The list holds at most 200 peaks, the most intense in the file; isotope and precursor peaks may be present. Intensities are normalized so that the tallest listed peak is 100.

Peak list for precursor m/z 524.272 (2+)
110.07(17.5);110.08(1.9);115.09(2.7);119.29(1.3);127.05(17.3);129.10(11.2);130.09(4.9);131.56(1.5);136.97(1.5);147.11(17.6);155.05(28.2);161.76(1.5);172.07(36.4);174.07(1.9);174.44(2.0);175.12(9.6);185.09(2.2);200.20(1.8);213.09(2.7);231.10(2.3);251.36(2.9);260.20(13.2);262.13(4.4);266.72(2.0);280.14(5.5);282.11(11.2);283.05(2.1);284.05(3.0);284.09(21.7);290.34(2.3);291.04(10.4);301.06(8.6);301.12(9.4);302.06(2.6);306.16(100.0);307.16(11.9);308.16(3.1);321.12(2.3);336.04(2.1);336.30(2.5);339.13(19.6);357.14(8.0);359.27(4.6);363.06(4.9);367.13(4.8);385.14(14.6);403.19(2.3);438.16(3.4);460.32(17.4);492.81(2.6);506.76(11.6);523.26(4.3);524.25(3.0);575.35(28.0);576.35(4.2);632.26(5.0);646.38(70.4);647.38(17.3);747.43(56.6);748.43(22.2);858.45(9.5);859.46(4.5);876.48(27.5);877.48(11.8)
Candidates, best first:
1. GNETADTVLK | almost certain
Modifications: none
Elemental formula: C43H74N12O18
Calculated monoisotopic mass: 1046.5244 Da
Intensity explained: 59%
Bond coverage: 8 of 9
Source protein: Prefoldin subunit 3 (VBP1, P61758)
Protein's organism: Homo sapiens
Residues whose order the peaks leave open: G1-N2
Annotated peaks:
129.10 y1-H2O
130.09 y1-NH3
147.11 y1
155.05 b2-NH3
172.07 b2
213.09 ET-H2O internal
231.10 ET internal
260.20 y2
284.09 b3-NH3
301.12 b3
359.27 y3
385.14 b4-NH3
460.32 y4
575.35 y5
576.35 y5 M+1
646.38 y6
647.38 y6 M+1
747.43 y7
748.43 y7 M+1
858.45 y8-H2O
859.46 y8-H2O M+1
876.48 y8
877.48 y8 M+1

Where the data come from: Sample organism: Homo sapiens. Fragmentation was carried out by HCD.